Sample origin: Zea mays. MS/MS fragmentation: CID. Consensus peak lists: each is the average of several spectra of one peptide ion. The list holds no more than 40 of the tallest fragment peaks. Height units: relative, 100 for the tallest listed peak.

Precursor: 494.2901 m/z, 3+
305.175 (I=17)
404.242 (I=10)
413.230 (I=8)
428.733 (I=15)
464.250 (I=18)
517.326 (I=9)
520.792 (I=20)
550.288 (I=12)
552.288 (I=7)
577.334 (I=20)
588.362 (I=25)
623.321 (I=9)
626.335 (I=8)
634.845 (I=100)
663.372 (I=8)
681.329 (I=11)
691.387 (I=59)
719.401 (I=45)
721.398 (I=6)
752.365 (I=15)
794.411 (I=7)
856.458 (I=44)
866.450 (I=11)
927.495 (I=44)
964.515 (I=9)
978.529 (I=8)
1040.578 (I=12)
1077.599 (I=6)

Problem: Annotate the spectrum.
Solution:
| m/z | ion |
|---|---|
| 305.175 | y3 +SAK |
| 404.242 | y4 +V |
| 517.326 | y5 +L |
| 588.362 | y6 +A |
| 719.401 | y7 +M |
| 856.458 | y8 +H |
| 428.733 | y8(2+) |
| 927.495 | y9 +A |
| 464.250 | y9(2+) |
| 1040.578 | y10 +I |
| 520.792 | y10(2+) |
| 577.334 | y11(2+) +L |
| 634.845 | y12(2+) +D |
| 691.387 | y13(2+) +L |
| 964.515 | b9 |
| 1077.599 | b10 +L |
| 626.335 | y12-NH3(2+) |
| 413.230 | int. DLIA |

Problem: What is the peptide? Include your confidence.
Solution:
1. VLDLIAHMALVSAK | 99%

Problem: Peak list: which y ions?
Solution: y3, y4, y5, y6, y7, y8, y9, y10, y11, y12 and y13.